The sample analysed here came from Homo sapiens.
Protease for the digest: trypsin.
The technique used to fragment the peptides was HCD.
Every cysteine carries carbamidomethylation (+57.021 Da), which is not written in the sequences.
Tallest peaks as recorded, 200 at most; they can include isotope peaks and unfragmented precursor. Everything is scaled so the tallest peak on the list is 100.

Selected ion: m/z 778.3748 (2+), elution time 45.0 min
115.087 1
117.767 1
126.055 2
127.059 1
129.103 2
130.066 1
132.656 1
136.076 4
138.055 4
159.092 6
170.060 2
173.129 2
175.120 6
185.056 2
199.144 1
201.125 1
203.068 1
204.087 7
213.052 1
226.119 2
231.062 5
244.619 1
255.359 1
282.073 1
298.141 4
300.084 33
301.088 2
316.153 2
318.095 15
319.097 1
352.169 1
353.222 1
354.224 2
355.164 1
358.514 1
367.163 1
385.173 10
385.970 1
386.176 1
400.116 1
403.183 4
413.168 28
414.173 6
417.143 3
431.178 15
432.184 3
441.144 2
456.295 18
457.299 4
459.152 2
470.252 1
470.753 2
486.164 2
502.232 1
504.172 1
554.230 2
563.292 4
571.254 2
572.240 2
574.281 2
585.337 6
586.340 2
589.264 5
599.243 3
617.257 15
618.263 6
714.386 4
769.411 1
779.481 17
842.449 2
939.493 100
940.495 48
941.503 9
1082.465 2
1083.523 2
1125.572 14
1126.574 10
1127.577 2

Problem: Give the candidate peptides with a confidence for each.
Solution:
- DDSIWPQEEPAIR | 99%

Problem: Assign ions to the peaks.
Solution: y8 939.493, y8 isotope 940.495, b3-H2O 300.084, b4-H2O 413.168, y4 456.295, b3 318.095, b5 617.257, b4 431.178, y9 1125.572, y9 isotope 1126.574, y8 2nd isotope 941.503, b5 isotope 618.263, y1 175.120, immonium W 159.092, y5 585.337, b4-H2O isotope 414.173, b2 231.062, a5 589.264, y4 isotope 457.299, y6 714.386, int. EPA 298.141, a4 403.183, y9^2 563.292, b5-H2O 599.243, b4 isotope 432.184, int. PQ 226.119, b3-H2O isotope 301.088, y9 2nd isotope 1127.577, int. DSI 316.153, y5 isotope 586.340, int. SI-CO 173.129, b3 isotope 319.097, a2 203.068, int. DSIW 502.232, int. PQE 355.164, y8^2 470.252, int. SI 201.125, b2-H2O 213.052

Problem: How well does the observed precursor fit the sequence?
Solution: Compared with the calculated m/z (778.3730), the error amounts to +2.3 ppm.

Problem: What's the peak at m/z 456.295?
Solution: The signal at m/z 456.295 is annotated y4: the last 4 residues (PAIR), charge 1+.